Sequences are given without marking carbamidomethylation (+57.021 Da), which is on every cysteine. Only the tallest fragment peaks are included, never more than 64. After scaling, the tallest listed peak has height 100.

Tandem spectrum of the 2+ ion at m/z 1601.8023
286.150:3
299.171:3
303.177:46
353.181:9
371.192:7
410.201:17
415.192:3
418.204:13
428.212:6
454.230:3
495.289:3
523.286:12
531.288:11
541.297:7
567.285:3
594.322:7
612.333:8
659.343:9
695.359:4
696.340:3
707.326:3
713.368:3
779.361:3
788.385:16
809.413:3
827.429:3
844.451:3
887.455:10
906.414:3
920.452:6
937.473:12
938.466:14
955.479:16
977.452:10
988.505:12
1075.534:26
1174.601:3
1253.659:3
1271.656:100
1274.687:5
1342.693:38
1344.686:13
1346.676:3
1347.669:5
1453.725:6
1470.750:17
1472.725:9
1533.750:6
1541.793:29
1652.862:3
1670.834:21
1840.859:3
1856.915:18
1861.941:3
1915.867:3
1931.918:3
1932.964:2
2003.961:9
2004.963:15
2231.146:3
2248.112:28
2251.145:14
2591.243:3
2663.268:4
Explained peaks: 303.177 (y2+) | 418.204 (y3+) | 531.288 (y4+) | 659.343 (y5+) | 788.385 (y6+) | 887.455 (y7+) | 988.505 (y8+) | 1075.534 (y9+) | 1174.601 (y10+) | 1271.656 (y11+) | 1342.693 (y12+) | 1470.750 (y13+) | 1541.793 (y14+) | 1670.834 (y15+) | 1856.915 (y16+) | 2003.961 (y17+) | 2248.112 (y19+) | 2591.243 (y22+) | 371.192 (b3+) | 428.212 (b4+) | 541.297 (b5+) | 612.333 (b6+) | 827.429 (b8+) | 955.479 (b9+) | 1346.676 (b12+) | 1931.918 (b17+) | 286.150 (y2-NH3+) | 1253.659 (y11-H2O+) | 1453.725 (y13-NH3+) | 920.452 (y16-NH3++) | 353.181 (b3-H2O+) | 410.201 (b4-H2O+) | 523.286 (b5-H2O+) | 594.322 (b6-H2O+) | 809.413 (b8-H2O+) | 937.473 (b9-H2O+) | 938.466 (b9-NH3+) | 299.171 (int(LQG)) | 415.192 (int(ATNQ)) | 2004.963 (y17+ iso1)
Interpretation: ELQGLATNQPFFWEAQAPVSTVEQLDQR
Estimated probability: 99%
Other candidates: n/a
PTMs: none; Mass error: +5.3 ppm; Matched intensity: 83%; Backbone bonds with an ion: 22 of 27; Taxon: Homo sapiens; Measured neutral mass: 3201.590 Da; Order not fixed by the main ion series: E1-Q3, T7-N8, P10-F11, Q27-R28

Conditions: Source species: Homo sapiens. The sample: strain: LoVo. Enzyme used for proteolysis: trypsin. Spectra were acquired by HCD fragmentation.